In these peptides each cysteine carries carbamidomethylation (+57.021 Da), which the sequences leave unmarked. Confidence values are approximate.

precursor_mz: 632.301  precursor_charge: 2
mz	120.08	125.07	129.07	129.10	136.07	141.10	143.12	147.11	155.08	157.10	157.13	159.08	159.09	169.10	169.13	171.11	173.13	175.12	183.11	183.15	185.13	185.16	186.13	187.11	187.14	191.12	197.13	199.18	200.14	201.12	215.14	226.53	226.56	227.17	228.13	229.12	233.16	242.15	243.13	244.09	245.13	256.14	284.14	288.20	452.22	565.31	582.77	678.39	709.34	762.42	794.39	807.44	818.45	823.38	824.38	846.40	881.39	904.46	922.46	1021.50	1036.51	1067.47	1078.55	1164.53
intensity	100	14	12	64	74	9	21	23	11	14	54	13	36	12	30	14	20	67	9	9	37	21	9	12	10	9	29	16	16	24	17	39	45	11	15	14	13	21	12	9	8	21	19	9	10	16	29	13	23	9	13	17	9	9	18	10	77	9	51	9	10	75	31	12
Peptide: VPWGDFNCLR
Estimated probability: 0.99
Could also be: n/a
PTMs: only the fixed ones
Intensity explained: 34%
Bonds covered: 7 of 9
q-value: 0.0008
Measured neutral mass: 1262.587 Da
Peak assignments:
120.08,imm F
159.09,imm W
169.13,a2
175.12,y1
197.13,b2
288.20,y2
582.77,y9++
709.34,y5
824.38,y6
881.39,y7
1067.47,y8
1164.53,y9

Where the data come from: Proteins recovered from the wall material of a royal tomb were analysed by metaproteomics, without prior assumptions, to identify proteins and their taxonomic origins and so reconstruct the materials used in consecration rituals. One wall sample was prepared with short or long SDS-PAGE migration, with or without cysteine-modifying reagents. The sample: material: tomb wall material. Protein cleavage by trypsin. Spectra from Orbitrap Exploris 480.